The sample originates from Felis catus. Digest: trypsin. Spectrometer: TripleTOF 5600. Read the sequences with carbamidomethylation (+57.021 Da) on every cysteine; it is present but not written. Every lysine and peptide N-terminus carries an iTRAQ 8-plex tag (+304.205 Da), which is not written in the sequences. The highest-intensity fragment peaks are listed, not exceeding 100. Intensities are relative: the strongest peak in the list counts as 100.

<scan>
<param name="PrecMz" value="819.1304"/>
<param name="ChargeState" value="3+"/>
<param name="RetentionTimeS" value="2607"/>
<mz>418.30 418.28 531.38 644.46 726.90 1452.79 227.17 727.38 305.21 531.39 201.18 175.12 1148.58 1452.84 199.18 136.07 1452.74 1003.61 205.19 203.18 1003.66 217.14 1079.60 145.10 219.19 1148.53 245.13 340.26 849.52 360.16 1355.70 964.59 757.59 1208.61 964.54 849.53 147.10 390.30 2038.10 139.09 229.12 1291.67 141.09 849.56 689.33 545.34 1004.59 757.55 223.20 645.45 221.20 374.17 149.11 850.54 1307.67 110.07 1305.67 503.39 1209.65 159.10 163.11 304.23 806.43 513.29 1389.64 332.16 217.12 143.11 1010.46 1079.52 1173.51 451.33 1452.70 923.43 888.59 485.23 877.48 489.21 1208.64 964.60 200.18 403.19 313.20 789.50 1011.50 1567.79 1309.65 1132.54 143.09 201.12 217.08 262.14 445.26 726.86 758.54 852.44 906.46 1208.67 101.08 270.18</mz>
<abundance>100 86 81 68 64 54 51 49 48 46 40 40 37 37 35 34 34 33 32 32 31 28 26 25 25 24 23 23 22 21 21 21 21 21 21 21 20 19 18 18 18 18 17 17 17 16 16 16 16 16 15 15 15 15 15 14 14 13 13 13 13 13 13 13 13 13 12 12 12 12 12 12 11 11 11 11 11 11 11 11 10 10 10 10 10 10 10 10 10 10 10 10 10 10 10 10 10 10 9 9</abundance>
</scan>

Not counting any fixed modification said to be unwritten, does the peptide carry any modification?
No, nothing to report.

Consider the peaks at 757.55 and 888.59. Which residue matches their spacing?
With a residue mass of 131.04, methionine (M) matches the gap of 131.04.

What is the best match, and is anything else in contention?
LIILMDPFEDDLKER
Probability correct: 0.99

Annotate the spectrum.
418.30 b1 | 531.38 b2 | 644.46 b3 | 726.90 y9^2 | 175.12 y1 | 1452.74 y9 | 1003.61 b6 | 1079.60 y6 | 1355.70 y8 | 964.59 y5 | 390.30 a1 | 2038.10 y14 | 849.56 y4 | 757.55 b4 | 374.17 internal PFE | 503.39 a2 | 888.59 b5 | 1208.64 y7 | 1567.79 y10 | 906.46 y12^2